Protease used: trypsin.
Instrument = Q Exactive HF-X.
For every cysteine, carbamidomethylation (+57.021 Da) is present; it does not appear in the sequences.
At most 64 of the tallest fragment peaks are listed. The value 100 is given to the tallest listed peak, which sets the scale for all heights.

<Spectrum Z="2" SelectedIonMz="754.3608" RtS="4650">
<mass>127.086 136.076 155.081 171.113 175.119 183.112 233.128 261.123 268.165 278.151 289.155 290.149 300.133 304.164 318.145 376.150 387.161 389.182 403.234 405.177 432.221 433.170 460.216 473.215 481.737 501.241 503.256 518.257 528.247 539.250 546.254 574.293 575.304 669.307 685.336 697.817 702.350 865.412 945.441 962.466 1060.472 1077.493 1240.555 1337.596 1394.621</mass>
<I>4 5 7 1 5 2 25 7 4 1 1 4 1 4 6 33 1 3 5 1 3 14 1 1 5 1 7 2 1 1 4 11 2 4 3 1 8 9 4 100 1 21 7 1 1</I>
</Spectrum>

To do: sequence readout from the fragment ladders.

The neutral mass is 1506.707 Da for the 2+ precursor at m/z 754.3608.

Series: y; read from: C-terminus; start: water plus a proton (19.018):
y1 175.119: +156.101 = R
y2 304.164: +129.045 = E
y3 432.221: +128.057 = Q
y4 503.256: +71.035 = A
y5 574.293: +71.037 = A
y6 702.350: +128.057 = Q
y7 865.412: +163.062 = Y
y8 962.466: +97.054 = P
y9 1077.493: +115.027 = D
y10 1240.555: +163.062 = Y
y11 1337.596: +97.041 = P
y12 1394.621: +57.025 = G
From: last y ion; to: whole peptide (MH+); difference: 113.09 = L/I

The b-ion series, read from the N-terminus, with a start of 1.007 (one proton):
b2 171.113: +170.106 = a gap, perhaps A + V, or G + L/I
b3 268.165: +97.052 = P
b5 546.254: +278.089 = a gap, perhaps D + Y, or F + M, or M + M(+15.99)

We match the spectrum to LGPYDPYQAAQER, calculated mass 1506.710 Da. Telling L from I takes more than these masses.

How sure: high, 99%
Assignments: 127.09 (internal-GP-CO); 136.08 (imm(Y)); 155.08 (internal-GP); 171.11 (b(2)); 175.12 (y(1)); 233.13 (internal-PY-CO); 261.12 (internal-PY); 268.17 (b(3)); 304.16 (y(2)); 318.15 (internal-GPY); 376.15 (internal-PYD); 389.18 (internal-PYQ); 432.22 (y(3)); 433.17 (internal-GPYD); 460.22 (internal-PYQA); 481.74 (y(8) 2+); 503.26 (y(4)); 518.26 (a(5)); 528.25 (b(5)-H2O); 539.25 (y(9) 2+); 546.25 (b(5)); 574.29 (y(5)); 669.31 (y(11) 2+); 697.82 (y(12) 2+); 702.35 (y(6)); 865.41 (y(7)); 945.44 (y(8)-NH3); 962.47 (y(8)); 1060.47 (y(9)-NH3); 1077.49 (y(9)); 1240.56 (y(10)); 1337.60 (y(11)); 1394.62 (y(12))